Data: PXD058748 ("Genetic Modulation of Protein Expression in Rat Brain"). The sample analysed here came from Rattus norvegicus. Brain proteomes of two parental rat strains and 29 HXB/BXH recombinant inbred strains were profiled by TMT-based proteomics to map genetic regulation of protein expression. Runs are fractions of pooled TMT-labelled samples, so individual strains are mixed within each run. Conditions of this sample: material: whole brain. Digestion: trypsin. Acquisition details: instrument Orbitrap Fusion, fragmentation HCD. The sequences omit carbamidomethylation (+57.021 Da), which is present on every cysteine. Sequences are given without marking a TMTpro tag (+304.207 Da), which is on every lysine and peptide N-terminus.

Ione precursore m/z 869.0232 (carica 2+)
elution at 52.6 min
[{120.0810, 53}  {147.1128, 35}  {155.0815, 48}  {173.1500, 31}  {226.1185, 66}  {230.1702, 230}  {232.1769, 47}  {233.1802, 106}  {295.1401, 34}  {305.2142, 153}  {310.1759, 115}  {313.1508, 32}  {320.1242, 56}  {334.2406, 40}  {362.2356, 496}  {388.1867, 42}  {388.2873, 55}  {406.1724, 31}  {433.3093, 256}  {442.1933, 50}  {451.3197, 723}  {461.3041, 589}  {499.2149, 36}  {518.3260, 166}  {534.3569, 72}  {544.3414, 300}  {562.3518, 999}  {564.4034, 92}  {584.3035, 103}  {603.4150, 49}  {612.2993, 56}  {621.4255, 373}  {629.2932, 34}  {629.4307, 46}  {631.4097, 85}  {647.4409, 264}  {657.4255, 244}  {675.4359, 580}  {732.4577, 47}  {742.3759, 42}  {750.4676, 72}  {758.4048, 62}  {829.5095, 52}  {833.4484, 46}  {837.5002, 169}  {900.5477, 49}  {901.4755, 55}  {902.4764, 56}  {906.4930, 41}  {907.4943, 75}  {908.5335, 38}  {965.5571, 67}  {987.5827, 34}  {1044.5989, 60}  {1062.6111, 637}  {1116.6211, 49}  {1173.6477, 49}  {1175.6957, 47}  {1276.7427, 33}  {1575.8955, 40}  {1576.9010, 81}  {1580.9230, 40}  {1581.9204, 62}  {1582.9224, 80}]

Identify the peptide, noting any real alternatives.
GVTLPGASEGIK
Estimated probability: 99%

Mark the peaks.
  451.3197 y1
  564.4034 y2
  621.4255 y3
  750.4676 y4
  837.5002 y5
  908.5335 y6
  965.5571 y7
  1062.6111 y8
  1175.6957 y9
  1276.7427 y10
  362.2356 b1
  461.3041 b2
  562.3518 b3
  675.4359 b4
  829.5095 b6
  900.5477 b7
  987.5827 b8
  1116.6211 b9
  1173.6477 b10
  603.4150 y3-H2O
  732.4577 y4-H2O
  1044.5989 y8-H2O
  544.3414 b3-H2O
  657.4255 b4-H2O
  334.2406 a1
  433.3093 a2
  534.3569 a3
  647.4409 a4
  155.0815 PG internal
  226.1185 PGA internal
  313.1508 PGAS internal
  442.1933 PGASE internal
  499.2149 PGASEG internal
  305.2142 cleaved tag